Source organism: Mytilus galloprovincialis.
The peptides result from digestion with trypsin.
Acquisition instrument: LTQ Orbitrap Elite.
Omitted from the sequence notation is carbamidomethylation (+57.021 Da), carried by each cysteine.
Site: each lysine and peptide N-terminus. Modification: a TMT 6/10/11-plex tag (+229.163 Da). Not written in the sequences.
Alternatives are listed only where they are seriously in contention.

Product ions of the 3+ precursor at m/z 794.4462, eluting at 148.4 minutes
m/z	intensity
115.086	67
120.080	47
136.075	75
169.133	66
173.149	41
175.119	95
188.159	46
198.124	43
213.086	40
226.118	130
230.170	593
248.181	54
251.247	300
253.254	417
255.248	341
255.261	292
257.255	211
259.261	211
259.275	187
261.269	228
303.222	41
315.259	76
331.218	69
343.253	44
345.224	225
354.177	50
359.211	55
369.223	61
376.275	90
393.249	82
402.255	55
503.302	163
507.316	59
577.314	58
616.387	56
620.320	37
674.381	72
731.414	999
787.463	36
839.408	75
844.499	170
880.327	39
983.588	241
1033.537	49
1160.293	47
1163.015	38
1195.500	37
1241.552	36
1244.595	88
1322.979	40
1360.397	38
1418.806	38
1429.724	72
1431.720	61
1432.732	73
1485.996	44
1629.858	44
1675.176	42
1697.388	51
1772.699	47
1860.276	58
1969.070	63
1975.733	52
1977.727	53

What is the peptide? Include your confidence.
TATIDIPQQSNPVITIDGIR
Chance of being right: 0.99
Next best: none found

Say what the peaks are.
y1 at 175.119 | whole tag at 230.170 | a1 at 303.222 | b1 at 331.218 | y3 at 345.224 | PQQ internal at 354.177 | b2 at 402.255 | b3 at 503.302 | b4 at 616.387 | y6 at 674.381 | b5 at 731.414 | y7 at 787.463 | b6 at 844.499 | y9 at 983.588

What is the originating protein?
Uncharacterized protein (MGAL_10B013252, A0A8B6GPB5), residues 997 to 1016.

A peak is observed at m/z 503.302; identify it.
That peak, m/z 503.302, is b3: the first 3 residues (TAT), charge 1+.

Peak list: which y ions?
y1, y3, y6, y7 and y9.

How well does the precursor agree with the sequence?
Error in ppm: +0.1 (calculated m/z 794.4461).